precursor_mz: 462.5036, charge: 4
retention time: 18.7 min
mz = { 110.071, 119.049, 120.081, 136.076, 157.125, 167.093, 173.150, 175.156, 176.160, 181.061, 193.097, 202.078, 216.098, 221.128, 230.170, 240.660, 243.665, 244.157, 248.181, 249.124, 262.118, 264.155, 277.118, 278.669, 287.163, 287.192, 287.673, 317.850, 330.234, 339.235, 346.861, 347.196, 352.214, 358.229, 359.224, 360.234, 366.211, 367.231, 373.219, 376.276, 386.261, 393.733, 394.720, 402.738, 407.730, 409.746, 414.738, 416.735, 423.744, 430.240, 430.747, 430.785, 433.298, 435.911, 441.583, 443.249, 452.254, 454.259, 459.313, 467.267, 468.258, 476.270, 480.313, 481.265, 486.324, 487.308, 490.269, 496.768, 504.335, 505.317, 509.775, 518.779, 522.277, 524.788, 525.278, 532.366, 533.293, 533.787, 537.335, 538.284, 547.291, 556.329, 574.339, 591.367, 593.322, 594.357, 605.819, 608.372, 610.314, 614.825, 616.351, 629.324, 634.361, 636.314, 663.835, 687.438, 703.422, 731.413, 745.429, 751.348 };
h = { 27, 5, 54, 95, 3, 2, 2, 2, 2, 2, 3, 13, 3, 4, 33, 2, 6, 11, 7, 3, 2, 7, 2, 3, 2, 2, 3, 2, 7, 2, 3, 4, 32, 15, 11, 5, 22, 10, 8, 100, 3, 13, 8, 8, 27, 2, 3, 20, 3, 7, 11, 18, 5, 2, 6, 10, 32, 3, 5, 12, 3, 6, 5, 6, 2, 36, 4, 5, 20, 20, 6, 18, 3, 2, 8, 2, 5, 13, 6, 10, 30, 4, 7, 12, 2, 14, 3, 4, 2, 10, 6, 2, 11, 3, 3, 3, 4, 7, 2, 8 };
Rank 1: (tmt)-HLGGHTFGGYSQK(tmt) (very strong)
Modified residues: a TMT 6/10/11-plex tag on the N-terminus and a TMT 6/10/11-plex tag on K13 | Molecular formula: C78[13C]8H129N21[15N]2O22 | Theoretical neutral mass: 1845.9892 Da | Matched intensity: 58% | Backbone bonds with an ion: 12 of 12 | Precursor neutral mass: 1845.985 Da | Order taken from the database: none
Ions assigned:
376.28 y1+
136.08 immonium Y
120.08 immonium F
487.31 y2-NH3+
230.17 intact tag
547.29 b9++
407.73 b6-H2O++
110.07 immonium H
366.21 b5++
504.34 y2+
416.74 b6++
518.78 b8++
594.36 b4+
591.37 y3+
244.16 y2-NH3++
367.23 b1+
538.28 b9-H2O++
731.41 b5+
574.34 y3-NH3+
509.78 b8-H2O++
481.27 b7-H2O++
537.34 b3+
480.31 b2+
490.27 b7++
221.13 int(TF-CO)
703.42 a5+
216.10 int(SQ)
249.12 int(TF)
287.67 y3-NH3++
262.12 int(FGG)
339.24 a1+
240.66 b2++
486.32 y2-H2O+

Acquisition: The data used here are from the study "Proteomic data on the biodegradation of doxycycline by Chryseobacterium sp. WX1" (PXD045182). The sample analysed here came from Chryseobacterium sp. P567. The proteins were cleaved with trypsin. Instrument: Orbitrap Exploris 480, HCD.